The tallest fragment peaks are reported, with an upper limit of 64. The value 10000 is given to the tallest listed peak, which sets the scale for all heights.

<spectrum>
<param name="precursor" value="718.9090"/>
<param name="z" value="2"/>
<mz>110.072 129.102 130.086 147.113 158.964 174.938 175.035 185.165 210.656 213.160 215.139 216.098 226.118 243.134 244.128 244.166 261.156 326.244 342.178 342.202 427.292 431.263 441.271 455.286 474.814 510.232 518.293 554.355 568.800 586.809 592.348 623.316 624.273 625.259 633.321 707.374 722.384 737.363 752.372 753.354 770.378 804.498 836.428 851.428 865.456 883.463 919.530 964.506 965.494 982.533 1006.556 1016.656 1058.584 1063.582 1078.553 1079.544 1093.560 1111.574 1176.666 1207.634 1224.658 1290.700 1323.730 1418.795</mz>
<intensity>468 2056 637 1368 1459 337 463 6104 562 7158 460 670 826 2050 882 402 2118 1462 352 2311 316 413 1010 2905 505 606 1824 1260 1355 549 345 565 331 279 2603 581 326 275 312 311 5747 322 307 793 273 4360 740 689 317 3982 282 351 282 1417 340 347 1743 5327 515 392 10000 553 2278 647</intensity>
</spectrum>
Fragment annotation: 147.113 = y1, 261.156 = y2, 431.263 = y4, 518.293 = y5, 633.321 = y6, 770.378 = y7, 883.463 = y8, 982.533 = y9, 1111.574 = y10, 1224.658 = y11, 1323.730 = y12, 213.160 = b2, 326.244 = b3, 455.286 = b4, 554.355 = b5, 804.498 = b7, 919.530 = b8, 1006.556 = b9, 1063.582 = b10, 1176.666 = b11, 1290.700 = b12, 129.102 = y1-H2O, 130.086 = y1-NH3, 244.128 = y2-NH3, 752.372 = y7-H2O, 753.354 = y7-NH3, 865.456 = y8-H2O, 1093.560 = y10-H2O, 1207.634 = y11-NH3, 185.165 = a2, 427.292 = a4, 215.139 = int. IE-CO, 243.134 = int. IE, 342.202 = int. VIE, 441.271 = int. VIEV, 110.072 = imm(H)
Sequence: IVIEVLHDSGINK
Estimated confidence: 99%
Mods: none | Calculated mass: 1435.8035 Da | Backbone bonds with an ion: 12 of 12 | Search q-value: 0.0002 | Observed mass: 1435.803 Da | Residues the ladder does not order: none

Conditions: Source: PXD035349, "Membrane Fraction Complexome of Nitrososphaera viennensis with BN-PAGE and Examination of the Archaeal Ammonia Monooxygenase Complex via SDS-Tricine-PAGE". The origin of the sample is Nitrososphaera viennensis EN76. Experimental condition: strain: EN76; material: membrane fraction; medium: freshwater medium with ammonium chloride and pyruvate; setting: continuous bioreactor culture; extract: n-dodecyl-beta-D-maltoside solubilised membrane proteins, gel bands. Digestion was done with trypsin. Note that the instrument was Q Exactive HF. Where isotope peaks gave a fragment's charge, it was converted to its singly charged m/z.